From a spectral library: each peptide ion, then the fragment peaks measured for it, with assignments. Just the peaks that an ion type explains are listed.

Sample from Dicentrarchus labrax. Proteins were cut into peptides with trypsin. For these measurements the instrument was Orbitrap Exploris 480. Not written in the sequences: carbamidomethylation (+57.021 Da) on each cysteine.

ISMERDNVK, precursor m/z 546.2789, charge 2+
- 129.102 (34) (y1-H2O+);
- 130.086 (36) (y1-NH3+);
- 147.113 (59) (y1+);
- 173.129 (26) (a2+);
- 191.085 (2) (int. SM-CO);
- 201.123 (22) (b2+);
- 219.080 (2) (int. SM);
- 246.181 (9) (y2+);
- 314.154 (2) (b3-H2O+);
- 343.198 (2) (y3-NH3+);
- 360.224 (10) (y3+);
- 423.692 (5) (b7++);
- 446.220 (12) (y7++);
- 475.249 (2) (y4+);
- 480.731 (3) (y8-H2O++);
- 481.226 (3) (y8-NH3++);
- 489.737 (54) (y8++);
- 504.220 (3) (int. SMER);
- 537.275 (10) (parent-H2O++);
- 617.304 (2) (b5+);
- 631.351 (8) (y5+);
- 732.335 (18) (b6+);
- 743.370 (5) (y6-NH3+);
- 760.395 (14) (y6+);
- 818.385 (6) (a7+);
- 846.378 (50) (b7+);
- 873.419 (3) (y7-H2O+);
- 874.414 (8) (y7-NH3+);
- 891.435 (41) (y7+);
- 917.450 (39) (a8+);
- 927.430 (2) (b8-H2O+);
- 928.439 (2) (b8-H2O+ 13C);
- 945.443 (27) (b8+);
- 960.456 (12) (y8-H2O+);
- 961.447 (24) (y8-NH3+);
- 978.467 (100) (y8+)
Confidence: secure

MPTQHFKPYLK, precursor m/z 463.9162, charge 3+
- 120.081 (11) (imm. F);
- 129.102 (100) (y1-H2O+);
- 130.086 (30) (y1-NH3+);
- 147.113 (41) (y1+);
- 260.197 (15) (y2+);
- 309.156 (11) (int. PTQ-H2O);
- 327.165 (6) (int. PTQ);
- 374.207 (6) (int. PYL);
- 420.236 (26) (y10+++);
- 466.768 (15) (y7++);
- 520.316 (24) (y4+);
- 522.291 (10) (y8-NH3++);
- 572.810 (7) (y9-NH3++);
- 581.326 (25) (y9++);
- 611.293 (11) (int. PTQHF);
- 629.850 (54) (y10++);
- 648.407 (7) (y5+);
- 795.477 (11) (y6+);
- 932.534 (15) (y7+)
Confidence: secure

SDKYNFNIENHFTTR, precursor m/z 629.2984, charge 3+
- 120.081 (27) (imm. F);
- 136.076 (100) (imm. Y);
- 175.119 (26) (y1+);
- 331.173 (16) (y5++);
- 377.214 (20) (y3+);
- 388.198 (12) (y6++);
- 476.211 (11) (b4-H2O+);
- 494.225 (12) (b4+);
- 509.257 (11) (y8++);
- 524.284 (35) (y4+);
- 561.944 (12) (y13+++);
- 562.279 (18) (y13+++ 13C);
- 566.280 (14) (y9++);
- 623.301 (12) (parent-H2O+++);
- 623.623 (12) (parent-NH3+++);
- 639.814 (15) (y10++);
- 661.343 (23) (y5+);
- 688.325 (11) (y11-NH3++);
- 696.839 (26) (y11++);
- 769.865 (12) (y12-NH3++);
- 775.385 (37) (y6+);
- 778.371 (22) (y12++);
- 869.385 (11) (b7+);
- 904.430 (44) (y7+);
- 1017.501 (14) (y8+);
- 1131.548 (17) (y9+)
Confidence: secure

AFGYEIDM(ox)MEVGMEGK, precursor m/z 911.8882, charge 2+
- 120.081 (85) (imm. F);
- 129.102 (51) (y1-H2O+);
- 130.086 (14) (y1-NH3+);
- 136.076 (100) (imm. Y);
- 147.113 (28) (y1+);
- 191.118 (81) (a2+);
- 193.097 (42) (int. GY-CO);
- 204.135 (39) (y2+);
- 219.113 (44) (b2+);
- 221.092 (35) (int. GY);
- 276.134 (70) (b3+);
- 293.114 (23) (int. YE);
- 315.165 (20) (y3-H2O+);
- 333.175 (29) (y3+);
- 350.135 (29) (int. GYE);
- 411.202 (24) (a4+);
- 439.196 (14) (b4+);
- 464.211 (17) (y4+);
- 497.199 (11) (int. FGYE);
- 521.239 (80) (y5+);
- 540.243 (10) (a5+);
- 568.239 (15) (b5+);
- 620.308 (46) (y6+);
- 731.332 (10) (y7-H2O+);
- 749.351 (30) (y7+);
- 796.357 (10) (b7+);
- 880.383 (24) (y8+);
- 1027.428 (24) (y9+);
- 1078.458 (41) (y10-CH4SO+);
- 1142.453 (66) (y10+);
- 1255.538 (48) (y11+);
- 1384.584 (30) (y12+);
- 1604.656 (12) (y14+)
Confidence: probable
Next best: AFGYEIDMM(ox)EVGMEGK (outside chance)

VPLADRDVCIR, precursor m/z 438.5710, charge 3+
- 157.134 (2) (int. LA-CO);
- 158.092 (2) (y1-NH3+);
- 169.133 (8) (a2+);
- 175.119 (12) (y1+);
- 183.149 (26) (int. PL-CO);
- 185.127 (1) (int. LA);
- 197.128 (4) (b2+);
- 211.144 (6) (int. PL);
- 288.205 (1) (y2+);
- 405.549 (58) (y10+++);
- 409.719 (14) (y6++);
- 448.231 (3) (y3+);
- 467.230 (7) (y7++);
- 502.751 (71) (y8++);
- 547.302 (6) (y4+);
- 550.780 (2) (y9-NH3++);
- 559.293 (100) (y9++);
- 598.810 (2) (y10-H2O++);
- 599.306 (5) (y10-NH3++);
- 607.820 (77) (y10++);
- 662.327 (3) (y5+);
- 668.336 (2) (int. PLADRD);
- 987.461 (4) (y8-NH3+)
Confidence: secure